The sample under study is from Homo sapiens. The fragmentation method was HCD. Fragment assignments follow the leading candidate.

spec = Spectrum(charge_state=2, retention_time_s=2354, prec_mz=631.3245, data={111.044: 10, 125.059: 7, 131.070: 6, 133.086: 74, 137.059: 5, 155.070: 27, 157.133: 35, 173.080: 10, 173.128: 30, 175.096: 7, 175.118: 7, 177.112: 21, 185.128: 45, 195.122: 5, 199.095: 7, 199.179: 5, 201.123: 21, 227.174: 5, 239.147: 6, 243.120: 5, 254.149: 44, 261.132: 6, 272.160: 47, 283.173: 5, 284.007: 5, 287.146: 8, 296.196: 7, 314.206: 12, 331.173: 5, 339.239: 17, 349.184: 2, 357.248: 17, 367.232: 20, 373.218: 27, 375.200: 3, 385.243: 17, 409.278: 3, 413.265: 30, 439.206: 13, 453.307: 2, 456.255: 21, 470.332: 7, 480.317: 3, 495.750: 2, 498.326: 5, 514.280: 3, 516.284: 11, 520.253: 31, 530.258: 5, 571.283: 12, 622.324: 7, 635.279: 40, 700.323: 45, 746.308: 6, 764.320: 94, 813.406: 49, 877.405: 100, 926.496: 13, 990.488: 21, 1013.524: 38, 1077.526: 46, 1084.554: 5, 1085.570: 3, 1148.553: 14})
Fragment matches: 175.12 is y1 +R | 373.22 is y3 +PT | 520.25 is y4 +M[Oxidation] | 635.28 is y5 +D | 764.32 is y6 +E | 877.41 is y7 +L | 439.21 is y7²⁺ | 990.49 is y8 +L | 495.75 is y8²⁺ | 1077.53 is y9 +S | 1148.55 is y10 +A | 185.13 is b2 +LA | 272.16 is b3 +S | 385.24 is b4 +L | 498.33 is b5 +L | 456.26 is y4-CH4SO | 571.28 is y5-CH4SO | 700.32 is y6-CH4SO | 746.31 is y6-H2O | 813.41 is y7-CH4SO | 926.50 is y8-CH4SO | 1013.52 is y9-CH4SO | 530.26 is y9-H2O²⁺ | 1084.55 is y10-CH4SO | 254.15 is b3-H2O | 367.23 is b4-H2O | 480.32 is b5-H2O | 157.13 is a2 | 357.25 is a4 | 470.33 is a5 | 622.32 is p-H2O²⁺ | 173.13 is internal SL-CO | 199.18 is internal LL-CO | 201.12 is internal SL | 227.17 is internal LL | 296.20 is internal SLL-H2O | 314.21 is internal SLL
Sequence: LASLLEDM[Oxidation]PTR (99%)
Modifications: oxidation on M8; Elemental formula: C53H92N14O19S; Theoretical neutral mass: 1260.6384 Da; Error: -3.1 ppm; Cleavages seen: 9 of 10; Source protein: Testis-specific gene 13 protein (TSGA13, Q96PP4); Protein positions: 240-250; Species: Homo sapiens; Observed mass: 1260.634 Da; Stretches of unproven order: P9-T10